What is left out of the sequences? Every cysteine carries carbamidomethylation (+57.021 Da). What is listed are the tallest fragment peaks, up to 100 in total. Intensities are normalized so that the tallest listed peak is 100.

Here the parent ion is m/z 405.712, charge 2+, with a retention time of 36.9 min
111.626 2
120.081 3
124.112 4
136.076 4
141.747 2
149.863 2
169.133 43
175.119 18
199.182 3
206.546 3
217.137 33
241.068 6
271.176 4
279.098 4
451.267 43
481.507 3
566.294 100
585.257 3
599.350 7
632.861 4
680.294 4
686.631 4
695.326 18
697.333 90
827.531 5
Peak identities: imm Y 136.076 | y1 175.119 | a2 217.137 | y2-NH3 271.176 | int. DY 279.098 | y3 451.267 | y4 566.294 | y5-NH3 680.294 | y5 697.333
Putative peptide: IMDYIR (prob. 98%)
PTMs: none
Molecular formula: C36H59N9O10S
Intensity explained: 73%
Bonds covered: 4 of 5
From protein: 5'-3' exoribonuclease 2 (XRN2, Q9H0D6)
Location: 208-213
Taxon: Homo sapiens

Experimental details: The sample derives from Homo sapiens. Digestion protease: trypsin. Note that fragmentation was by HCD.